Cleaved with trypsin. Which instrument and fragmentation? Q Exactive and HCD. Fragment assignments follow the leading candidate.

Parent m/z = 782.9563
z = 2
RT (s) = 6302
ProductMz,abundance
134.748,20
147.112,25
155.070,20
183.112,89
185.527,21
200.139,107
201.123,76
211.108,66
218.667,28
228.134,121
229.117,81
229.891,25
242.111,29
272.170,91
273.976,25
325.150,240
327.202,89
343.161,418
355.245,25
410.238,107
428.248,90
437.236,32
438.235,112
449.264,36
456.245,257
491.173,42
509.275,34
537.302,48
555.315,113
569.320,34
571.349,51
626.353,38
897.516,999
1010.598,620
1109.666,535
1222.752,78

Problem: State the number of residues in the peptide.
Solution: It contains 14 residues.

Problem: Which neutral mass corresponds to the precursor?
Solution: 1563.898 Da [(m/z − 1.00728) × 2].

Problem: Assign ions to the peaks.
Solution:
y2: 272.170
y5: 571.349
y8: 897.516
y8 2+: 449.264
y9: 1010.598
y10: 1109.666
y11: 1222.752
b2: 229.117
b3: 343.161
b4: 456.245
b5: 555.315
b2-H2O: 211.108
b3-H2O: 325.150
b4-H2O: 438.235
b5-H2O: 537.302
a2: 201.123
a4: 428.248
int(NI-CO): 200.139
int(NI): 228.134
int(VNI): 327.202
int(PTQSIV): 626.353

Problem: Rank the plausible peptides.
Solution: EVNIVLPTQSIVPR 99%

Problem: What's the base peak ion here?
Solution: The signal at m/z 897.516 corresponds to y8, namely the last 8 residues (PTQSIVPR), charge 1+.